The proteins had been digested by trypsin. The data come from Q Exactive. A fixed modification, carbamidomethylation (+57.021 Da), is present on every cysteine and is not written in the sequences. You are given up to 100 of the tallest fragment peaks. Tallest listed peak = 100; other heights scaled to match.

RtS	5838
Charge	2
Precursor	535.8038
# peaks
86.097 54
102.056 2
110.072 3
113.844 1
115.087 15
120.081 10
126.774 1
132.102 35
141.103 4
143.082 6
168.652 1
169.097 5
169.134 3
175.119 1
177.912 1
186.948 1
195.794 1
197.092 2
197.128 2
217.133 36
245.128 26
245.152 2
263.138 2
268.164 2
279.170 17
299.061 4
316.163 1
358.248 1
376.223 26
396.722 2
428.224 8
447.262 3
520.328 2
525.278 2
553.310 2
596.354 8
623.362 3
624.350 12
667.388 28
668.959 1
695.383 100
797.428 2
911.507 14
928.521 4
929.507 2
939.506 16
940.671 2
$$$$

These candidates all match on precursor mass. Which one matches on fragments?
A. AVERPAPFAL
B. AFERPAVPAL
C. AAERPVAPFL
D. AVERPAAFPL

C fits best. Matching the b and y ions to the spectrum gives 5 for A, 2 for B, 13 for C and 7 for D.

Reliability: confident
Labelled peaks:
* 695.383 = b7
* 86.097 = L/I immonium
* 217.133 = internal-PF-CO
* 132.102 = y1
* 667.388 = a7
* 245.128 = internal-PF
* 376.223 = y3
* 279.170 = y2
* 939.506 = b9
* 115.087 = a2
* 911.507 = y8-NH3
* 624.350 = b6
* 120.081 = F immonium
* 596.354 = a6
* 428.224 = b4
* 143.082 = b2
* 169.097 = internal-AP
* 141.103 = internal-AP-CO
* 928.521 = y8
* 169.134 = internal-PV-CO
* 447.262 = y4
* 525.278 = b5
* 197.128 = internal-PV
* 268.164 = internal-PVA
* 263.138 = b5++
* 102.056 = E immonium
* 396.722 = b8++
* 316.163 = internal-APF